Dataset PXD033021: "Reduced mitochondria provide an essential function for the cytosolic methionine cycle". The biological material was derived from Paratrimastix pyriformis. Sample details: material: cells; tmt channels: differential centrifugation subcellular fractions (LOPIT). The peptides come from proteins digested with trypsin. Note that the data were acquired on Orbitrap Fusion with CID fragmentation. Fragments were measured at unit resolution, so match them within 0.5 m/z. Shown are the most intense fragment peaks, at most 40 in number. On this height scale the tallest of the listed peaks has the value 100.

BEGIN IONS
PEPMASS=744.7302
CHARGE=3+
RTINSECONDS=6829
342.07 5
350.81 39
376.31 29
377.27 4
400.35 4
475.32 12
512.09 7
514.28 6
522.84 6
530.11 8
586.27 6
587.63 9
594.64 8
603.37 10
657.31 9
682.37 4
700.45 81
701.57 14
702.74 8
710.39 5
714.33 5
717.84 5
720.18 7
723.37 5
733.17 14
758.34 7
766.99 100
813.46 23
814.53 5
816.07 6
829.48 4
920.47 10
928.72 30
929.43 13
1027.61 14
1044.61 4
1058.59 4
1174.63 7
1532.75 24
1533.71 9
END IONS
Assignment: (tmt)-GIWAGVDVM(ox)DNEPQVK(tmt)
ID confidence: 99%
Other possibilities: none found
Calculated mass: 2231.1662 Da
Matched intensity: 78%
Protein's organism: Paratrimastix pyriformis
Matched peaks: 766.99: b12^2 | 700.45: y4 | 350.81: y4^2 | 376.31: y1 | 1532.75: b12 | 813.46: b6 | 1027.61: b8 | 701.57: y4 iso1 | 929.43: b15^2 | 475.32: y2 | 603.37: y3 | 1533.71: b12 iso1 | 587.63: b9^2 | 657.31: b4 | 530.11: y7^2 | 1174.63: b9 | 514.28: b8^2 | 710.39: y10^2 | 814.53: b6 iso1 | 714.33: b5 | 682.37: y4-H2O | 377.27: y1 iso1 | 400.35: b2 | 829.48: y5 | 1058.59: y7